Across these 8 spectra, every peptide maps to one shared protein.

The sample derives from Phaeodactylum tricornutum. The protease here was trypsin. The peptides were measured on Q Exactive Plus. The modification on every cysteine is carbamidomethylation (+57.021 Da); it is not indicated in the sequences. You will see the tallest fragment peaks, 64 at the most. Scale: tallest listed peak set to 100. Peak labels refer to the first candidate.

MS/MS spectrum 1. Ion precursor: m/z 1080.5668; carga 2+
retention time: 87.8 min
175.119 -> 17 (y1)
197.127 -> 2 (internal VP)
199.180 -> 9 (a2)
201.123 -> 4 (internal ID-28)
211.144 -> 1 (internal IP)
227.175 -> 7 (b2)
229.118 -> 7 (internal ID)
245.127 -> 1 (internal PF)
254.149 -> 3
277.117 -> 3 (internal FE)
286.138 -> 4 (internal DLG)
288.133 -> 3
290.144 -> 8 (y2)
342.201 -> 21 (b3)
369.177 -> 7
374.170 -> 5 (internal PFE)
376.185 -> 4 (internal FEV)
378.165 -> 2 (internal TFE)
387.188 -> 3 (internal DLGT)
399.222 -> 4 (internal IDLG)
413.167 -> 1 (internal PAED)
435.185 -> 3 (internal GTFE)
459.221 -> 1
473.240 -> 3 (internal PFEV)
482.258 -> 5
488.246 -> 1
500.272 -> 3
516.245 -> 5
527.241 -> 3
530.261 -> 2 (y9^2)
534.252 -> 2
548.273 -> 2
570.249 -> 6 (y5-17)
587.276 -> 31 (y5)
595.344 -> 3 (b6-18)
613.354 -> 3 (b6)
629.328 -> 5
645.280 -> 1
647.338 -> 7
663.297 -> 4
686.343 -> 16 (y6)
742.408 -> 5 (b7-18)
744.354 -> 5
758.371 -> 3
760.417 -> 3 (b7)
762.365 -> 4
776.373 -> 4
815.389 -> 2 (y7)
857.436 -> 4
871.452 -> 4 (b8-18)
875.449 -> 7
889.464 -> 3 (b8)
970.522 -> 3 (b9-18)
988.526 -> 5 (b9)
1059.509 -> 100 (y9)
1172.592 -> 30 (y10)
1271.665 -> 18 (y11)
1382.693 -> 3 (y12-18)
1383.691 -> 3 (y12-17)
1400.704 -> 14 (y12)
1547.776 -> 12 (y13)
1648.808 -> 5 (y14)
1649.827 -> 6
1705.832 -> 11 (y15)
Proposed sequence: LIDLGTFEVIPFEVPAEDR
Est. probability: 0.99

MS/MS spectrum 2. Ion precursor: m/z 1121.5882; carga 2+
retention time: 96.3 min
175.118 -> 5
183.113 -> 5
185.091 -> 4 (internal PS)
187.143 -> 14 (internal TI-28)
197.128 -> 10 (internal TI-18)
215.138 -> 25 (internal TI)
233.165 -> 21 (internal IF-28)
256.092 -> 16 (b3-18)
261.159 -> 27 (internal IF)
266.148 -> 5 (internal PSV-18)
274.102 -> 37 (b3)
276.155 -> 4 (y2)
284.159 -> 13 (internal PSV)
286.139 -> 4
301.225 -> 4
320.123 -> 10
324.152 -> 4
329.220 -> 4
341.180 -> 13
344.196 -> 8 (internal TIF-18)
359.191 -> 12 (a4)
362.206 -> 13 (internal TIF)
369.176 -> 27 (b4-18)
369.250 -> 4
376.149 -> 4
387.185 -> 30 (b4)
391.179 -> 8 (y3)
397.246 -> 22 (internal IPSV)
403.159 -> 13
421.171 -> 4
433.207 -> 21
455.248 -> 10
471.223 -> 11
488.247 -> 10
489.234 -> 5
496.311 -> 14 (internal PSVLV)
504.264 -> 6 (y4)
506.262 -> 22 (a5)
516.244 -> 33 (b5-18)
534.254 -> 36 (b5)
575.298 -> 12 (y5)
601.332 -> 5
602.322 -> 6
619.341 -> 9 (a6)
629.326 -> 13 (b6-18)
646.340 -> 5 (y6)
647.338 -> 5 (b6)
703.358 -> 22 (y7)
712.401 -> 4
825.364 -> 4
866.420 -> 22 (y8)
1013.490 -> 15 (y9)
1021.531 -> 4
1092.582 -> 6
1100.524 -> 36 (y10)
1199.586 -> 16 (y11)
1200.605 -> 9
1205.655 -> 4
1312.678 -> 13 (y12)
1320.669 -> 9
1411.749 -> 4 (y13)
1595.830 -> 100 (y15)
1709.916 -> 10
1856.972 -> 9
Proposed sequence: GDTIFIPSVLVSFYGAALDEK
Est. probability: 0.99

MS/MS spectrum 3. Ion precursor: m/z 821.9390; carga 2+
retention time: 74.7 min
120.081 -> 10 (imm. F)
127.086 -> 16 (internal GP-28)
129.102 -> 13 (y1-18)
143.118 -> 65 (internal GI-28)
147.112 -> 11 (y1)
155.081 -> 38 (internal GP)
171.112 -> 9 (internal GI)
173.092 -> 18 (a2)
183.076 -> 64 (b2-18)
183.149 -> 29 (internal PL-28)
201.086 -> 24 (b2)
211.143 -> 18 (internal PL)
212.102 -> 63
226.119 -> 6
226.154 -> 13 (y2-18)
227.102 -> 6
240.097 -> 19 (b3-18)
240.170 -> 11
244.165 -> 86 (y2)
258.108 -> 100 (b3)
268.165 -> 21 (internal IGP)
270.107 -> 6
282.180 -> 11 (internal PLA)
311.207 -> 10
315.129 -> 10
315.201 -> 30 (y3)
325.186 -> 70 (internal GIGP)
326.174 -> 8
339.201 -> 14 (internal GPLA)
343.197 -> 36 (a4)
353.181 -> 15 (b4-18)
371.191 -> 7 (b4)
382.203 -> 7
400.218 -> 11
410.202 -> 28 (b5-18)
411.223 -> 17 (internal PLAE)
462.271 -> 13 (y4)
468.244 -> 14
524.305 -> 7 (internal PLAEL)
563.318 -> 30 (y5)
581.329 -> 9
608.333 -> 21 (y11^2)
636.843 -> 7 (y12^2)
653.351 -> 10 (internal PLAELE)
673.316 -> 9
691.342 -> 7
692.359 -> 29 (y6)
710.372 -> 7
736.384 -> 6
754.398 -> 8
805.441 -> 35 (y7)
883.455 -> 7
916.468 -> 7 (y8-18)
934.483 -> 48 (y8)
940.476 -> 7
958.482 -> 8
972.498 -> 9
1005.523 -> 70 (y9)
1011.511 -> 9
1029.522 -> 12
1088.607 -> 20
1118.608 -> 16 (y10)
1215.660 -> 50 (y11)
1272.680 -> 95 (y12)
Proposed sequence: EAGIGPLAELETFAPK
Est. probability: 0.99

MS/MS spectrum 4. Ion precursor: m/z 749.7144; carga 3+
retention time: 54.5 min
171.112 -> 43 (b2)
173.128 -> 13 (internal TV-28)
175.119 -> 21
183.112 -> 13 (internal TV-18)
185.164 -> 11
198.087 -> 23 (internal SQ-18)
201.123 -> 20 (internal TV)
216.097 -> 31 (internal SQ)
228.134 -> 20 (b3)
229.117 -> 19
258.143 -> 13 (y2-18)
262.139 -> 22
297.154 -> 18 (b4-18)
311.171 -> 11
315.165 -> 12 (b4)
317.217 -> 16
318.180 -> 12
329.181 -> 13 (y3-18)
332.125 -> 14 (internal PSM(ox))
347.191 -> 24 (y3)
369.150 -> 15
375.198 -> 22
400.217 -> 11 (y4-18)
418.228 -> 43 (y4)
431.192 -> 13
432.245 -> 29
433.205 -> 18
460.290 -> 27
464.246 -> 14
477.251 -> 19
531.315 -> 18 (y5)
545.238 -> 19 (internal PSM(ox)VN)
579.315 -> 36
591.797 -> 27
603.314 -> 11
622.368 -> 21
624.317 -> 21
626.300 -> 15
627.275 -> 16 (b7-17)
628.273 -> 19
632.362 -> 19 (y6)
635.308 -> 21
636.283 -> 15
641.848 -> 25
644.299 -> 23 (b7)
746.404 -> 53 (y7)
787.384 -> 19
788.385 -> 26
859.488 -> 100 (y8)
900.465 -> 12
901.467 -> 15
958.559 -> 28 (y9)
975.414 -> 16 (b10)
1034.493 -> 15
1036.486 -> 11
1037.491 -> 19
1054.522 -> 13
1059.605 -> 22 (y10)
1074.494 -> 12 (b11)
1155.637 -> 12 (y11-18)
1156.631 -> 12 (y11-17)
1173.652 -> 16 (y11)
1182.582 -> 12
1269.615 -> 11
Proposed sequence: AVGSSQNPSM(ox)VNTVLNTIAAEK
Est. probability: 0.99

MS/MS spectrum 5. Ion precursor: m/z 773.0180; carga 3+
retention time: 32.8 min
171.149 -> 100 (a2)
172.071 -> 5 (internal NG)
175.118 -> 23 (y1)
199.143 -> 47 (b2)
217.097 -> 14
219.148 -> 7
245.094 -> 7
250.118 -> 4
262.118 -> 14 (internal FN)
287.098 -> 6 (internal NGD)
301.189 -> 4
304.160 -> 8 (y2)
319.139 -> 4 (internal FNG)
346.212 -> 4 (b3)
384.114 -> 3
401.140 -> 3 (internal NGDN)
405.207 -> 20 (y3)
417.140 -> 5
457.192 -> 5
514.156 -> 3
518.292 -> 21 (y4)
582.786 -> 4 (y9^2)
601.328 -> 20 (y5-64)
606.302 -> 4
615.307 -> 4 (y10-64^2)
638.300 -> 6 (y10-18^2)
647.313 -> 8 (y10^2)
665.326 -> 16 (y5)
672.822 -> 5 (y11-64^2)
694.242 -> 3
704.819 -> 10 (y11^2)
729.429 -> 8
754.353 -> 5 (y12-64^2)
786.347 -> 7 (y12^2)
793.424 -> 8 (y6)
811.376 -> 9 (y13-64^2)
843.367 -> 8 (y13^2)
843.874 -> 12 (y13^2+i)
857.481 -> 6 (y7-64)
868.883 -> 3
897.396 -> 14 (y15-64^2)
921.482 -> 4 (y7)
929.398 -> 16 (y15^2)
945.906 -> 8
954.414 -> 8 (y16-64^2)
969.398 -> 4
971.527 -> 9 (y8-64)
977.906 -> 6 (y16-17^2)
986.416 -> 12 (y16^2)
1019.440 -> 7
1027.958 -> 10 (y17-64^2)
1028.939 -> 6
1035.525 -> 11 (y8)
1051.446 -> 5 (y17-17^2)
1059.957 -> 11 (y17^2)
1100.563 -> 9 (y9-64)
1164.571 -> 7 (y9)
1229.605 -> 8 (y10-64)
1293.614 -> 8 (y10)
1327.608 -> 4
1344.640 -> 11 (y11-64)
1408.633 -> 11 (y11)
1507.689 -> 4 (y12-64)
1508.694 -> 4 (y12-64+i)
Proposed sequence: VVFNGDNYDEENQKM(ox)LTER
Est. probability: 0.99

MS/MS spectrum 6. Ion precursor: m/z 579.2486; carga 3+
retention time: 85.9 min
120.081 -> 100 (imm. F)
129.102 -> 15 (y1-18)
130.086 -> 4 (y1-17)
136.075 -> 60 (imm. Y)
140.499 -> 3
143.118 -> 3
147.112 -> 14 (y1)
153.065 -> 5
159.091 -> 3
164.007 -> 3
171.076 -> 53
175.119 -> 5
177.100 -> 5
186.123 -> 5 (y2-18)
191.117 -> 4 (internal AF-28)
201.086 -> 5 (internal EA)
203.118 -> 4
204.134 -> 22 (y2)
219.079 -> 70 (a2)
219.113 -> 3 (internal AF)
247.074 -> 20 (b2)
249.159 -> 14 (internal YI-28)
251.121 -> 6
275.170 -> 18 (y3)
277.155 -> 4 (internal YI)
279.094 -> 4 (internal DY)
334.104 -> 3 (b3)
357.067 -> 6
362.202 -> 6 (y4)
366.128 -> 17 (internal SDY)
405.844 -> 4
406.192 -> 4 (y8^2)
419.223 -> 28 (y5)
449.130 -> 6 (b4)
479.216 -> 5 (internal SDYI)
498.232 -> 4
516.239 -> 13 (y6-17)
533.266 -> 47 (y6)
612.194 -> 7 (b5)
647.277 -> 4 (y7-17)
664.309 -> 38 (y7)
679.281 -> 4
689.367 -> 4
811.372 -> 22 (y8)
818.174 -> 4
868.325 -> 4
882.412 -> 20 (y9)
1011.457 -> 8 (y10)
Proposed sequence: DMSDYIEAFMNGSAGK
Est. probability: 0.99

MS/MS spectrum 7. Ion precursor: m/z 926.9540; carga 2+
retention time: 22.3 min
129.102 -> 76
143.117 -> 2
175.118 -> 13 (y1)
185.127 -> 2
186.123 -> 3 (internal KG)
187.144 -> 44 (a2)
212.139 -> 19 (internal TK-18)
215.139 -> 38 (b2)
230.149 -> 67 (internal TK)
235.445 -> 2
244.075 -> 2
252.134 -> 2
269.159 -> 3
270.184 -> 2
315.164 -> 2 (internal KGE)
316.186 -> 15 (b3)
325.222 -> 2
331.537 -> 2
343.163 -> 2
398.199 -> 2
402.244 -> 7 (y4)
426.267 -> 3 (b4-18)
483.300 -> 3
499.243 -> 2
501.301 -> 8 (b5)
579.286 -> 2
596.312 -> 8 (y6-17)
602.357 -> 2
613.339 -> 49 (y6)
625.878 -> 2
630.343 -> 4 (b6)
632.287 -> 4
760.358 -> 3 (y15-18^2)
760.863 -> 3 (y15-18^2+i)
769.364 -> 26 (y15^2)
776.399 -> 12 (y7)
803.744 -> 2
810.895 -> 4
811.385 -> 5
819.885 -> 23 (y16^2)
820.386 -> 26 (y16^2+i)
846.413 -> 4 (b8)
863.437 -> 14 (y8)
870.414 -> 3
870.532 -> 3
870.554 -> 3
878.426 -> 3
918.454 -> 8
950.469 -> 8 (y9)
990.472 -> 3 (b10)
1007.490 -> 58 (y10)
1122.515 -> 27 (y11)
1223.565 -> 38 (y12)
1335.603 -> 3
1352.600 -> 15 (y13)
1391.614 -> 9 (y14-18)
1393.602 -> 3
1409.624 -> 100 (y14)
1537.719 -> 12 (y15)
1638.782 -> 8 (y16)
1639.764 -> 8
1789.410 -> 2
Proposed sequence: TLTKGETDGSSYPNGGLR
Est. probability: 0.99

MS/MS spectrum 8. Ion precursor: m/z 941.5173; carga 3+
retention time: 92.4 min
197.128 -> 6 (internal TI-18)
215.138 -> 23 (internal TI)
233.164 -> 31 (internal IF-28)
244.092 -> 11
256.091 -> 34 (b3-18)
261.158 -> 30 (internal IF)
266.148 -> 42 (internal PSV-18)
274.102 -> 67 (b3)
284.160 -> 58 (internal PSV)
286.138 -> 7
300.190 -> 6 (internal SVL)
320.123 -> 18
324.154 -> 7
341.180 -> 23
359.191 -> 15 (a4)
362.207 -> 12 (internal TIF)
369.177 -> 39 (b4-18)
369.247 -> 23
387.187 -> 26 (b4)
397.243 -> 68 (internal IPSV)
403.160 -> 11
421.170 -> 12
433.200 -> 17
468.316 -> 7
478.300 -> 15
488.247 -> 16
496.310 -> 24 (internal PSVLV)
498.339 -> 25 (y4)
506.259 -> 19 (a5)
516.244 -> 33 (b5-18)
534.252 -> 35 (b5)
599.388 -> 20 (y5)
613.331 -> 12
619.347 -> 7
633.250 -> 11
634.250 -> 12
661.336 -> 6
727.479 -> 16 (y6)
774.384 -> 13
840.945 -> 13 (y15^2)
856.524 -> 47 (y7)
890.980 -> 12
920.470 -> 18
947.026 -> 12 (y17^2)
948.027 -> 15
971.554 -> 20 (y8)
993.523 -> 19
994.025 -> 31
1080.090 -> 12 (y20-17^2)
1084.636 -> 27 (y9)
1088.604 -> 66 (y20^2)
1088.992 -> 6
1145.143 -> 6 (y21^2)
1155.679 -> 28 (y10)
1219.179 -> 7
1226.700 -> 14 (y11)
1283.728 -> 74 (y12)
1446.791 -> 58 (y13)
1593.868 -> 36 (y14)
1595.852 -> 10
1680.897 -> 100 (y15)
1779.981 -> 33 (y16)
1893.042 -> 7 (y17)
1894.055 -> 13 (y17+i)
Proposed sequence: GDTIFIPSVLVSFYGAALDEKTPLLR
Est. probability: 0.99

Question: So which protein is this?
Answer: GLNA, glutamine synthase (GLNA, B7G6Q6).

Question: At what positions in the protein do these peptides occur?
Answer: TLTKGETDGSSYPNGGLR (128-145), GDTIFIPSVLVSFYGAALDEK (166-186), GDTIFIPSVLVSFYGAALDEKTPLLR (166-191), DMSDYIEAFMNGSAGK (428-443), LIDLGTFEVIPFEVPAEDR (450-468), AVGSSQNPSMVNTVLNTIAAEK (485-506), VVFNGDNYDEENQKMLTER (534-552), EAGIGPLAELETFAPK (623-638).

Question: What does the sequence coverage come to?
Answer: They account for 136 of the protein's 716 residues (19%).